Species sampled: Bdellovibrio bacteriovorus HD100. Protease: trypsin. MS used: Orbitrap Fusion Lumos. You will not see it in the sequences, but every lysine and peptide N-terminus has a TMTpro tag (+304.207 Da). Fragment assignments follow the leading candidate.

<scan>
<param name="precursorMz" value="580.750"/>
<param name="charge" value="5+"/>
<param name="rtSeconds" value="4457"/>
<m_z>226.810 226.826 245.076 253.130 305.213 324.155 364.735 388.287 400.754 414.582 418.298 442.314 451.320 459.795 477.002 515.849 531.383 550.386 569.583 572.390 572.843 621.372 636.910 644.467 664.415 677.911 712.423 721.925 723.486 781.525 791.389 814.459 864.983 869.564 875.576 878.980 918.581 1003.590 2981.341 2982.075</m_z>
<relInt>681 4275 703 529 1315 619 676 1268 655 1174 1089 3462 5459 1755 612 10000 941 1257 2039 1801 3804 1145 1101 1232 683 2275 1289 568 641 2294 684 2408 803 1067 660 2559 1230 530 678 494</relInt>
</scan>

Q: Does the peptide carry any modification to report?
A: No, nothing to report.

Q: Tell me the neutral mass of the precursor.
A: 2898.714 Da [(m/z − 1.00728) × 5].

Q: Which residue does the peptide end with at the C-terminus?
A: Lysine, K.

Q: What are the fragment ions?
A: 451.320 -> y1, 442.314 -> y2^2, 515.849 -> y3^2, 572.390 -> y4^2, 636.910 -> y5^2, 418.298 -> b1, 531.383 -> b2, 644.467 -> b3, 781.525 -> b4, 918.581 -> b5, 459.795 -> b5^2, 572.843 -> b7^2, 621.372 -> b8^2, 414.582 -> b8^3, 677.911 -> b9^2, 814.459 -> b12^2, 878.980 -> b13^2, 712.423 -> b10-H2O^2, 245.076 -> internal DE, 324.155 -> internal PEP, 305.213 -> whole tag

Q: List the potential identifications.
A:
* ILLHHPEPISADEIFKK | almost certain, 99%

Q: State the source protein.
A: Ferric uptake regulator-like protein (Bd1656, Q6MMH5), residues 37 to 53.

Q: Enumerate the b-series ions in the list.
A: b1, b2, b3, b4, b5, b7, b8, b9, b12 and b13.